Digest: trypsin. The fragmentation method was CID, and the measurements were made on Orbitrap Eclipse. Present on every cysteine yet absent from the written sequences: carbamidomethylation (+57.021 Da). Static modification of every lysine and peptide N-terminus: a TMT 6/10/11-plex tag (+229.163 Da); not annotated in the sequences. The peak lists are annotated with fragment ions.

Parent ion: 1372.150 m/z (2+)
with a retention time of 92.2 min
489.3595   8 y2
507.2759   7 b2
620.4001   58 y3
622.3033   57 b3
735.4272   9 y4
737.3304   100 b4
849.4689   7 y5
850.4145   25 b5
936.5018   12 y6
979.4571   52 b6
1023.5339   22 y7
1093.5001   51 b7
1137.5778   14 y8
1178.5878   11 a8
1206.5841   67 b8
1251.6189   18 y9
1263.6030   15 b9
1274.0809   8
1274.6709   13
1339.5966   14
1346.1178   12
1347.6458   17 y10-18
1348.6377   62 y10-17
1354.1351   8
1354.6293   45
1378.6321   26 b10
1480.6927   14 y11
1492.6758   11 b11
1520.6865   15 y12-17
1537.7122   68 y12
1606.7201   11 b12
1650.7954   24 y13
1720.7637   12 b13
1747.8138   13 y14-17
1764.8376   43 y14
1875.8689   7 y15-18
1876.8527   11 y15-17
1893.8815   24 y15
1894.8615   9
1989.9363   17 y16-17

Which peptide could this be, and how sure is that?
NYDDIENLGDNNNSSNDMLK
Confidence in the match: 99%

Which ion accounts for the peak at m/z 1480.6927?
m/z 1480.6927 is identified as y11, representing the last 11 residues (DNNNSSNDMLK), charge 1+.

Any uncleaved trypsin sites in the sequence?
Missed sites: 0.